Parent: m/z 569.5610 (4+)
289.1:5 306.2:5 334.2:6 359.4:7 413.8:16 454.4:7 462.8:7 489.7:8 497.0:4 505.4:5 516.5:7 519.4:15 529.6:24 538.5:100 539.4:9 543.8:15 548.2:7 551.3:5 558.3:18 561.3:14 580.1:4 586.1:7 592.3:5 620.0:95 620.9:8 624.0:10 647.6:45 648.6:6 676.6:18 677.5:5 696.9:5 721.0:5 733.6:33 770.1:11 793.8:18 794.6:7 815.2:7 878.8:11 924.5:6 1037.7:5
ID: VPHSLIYNIYPYLEEIRR
How sure: 90%
Other contenders: -
Modified residues: none
Elemental formula: C107H163N27O28
Calculated mass: 2274.2161 Da
Share of listed intensity explained: 64%
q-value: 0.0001
Protein: Small ribosomal subunit protein uS5 C-terminal domain-containing protein (Tb10.70.0530, Q38AX6)
Location: 292-309
Order taken from the database: V1-H3, S4-I6, P11-R18
Peak labels: 306.2 -> a3, 334.2 -> b3, 413.8 -> y9+++, 462.8 -> b8++, 519.4 -> b9++, 538.5 -> y8++, 543.8 -> y12+++, 620.0 -> y9++, 647.6 -> b6, 648.6 -> b6 isotope, 676.6 -> y10++, 733.6 -> y11++, 815.2 -> y12++, 924.5 -> b8, 1037.7 -> b9

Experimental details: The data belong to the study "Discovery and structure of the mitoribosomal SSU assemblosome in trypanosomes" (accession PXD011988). The sample under study is from Trypanosoma brucei brucei TREU927. Affinity-purified small subunit assembly intermediate of the Trypanosoma brucei mitochondrial ribosome was analysed by LC-MS/MS to inventory mitoribosomal proteins and maturation factors. The inventory supported a cryo-EM structure. No comparison groups are designed. Conditions of this sample: strain: TREU927; material: affinity-purified mitoribosomal small subunit assembly intermediate. The enzyme used for digestion was trypsin. Analysis was carried out on LTQ Orbitrap Elite. The fragment scans are low resolution (about ±0.5 m/z).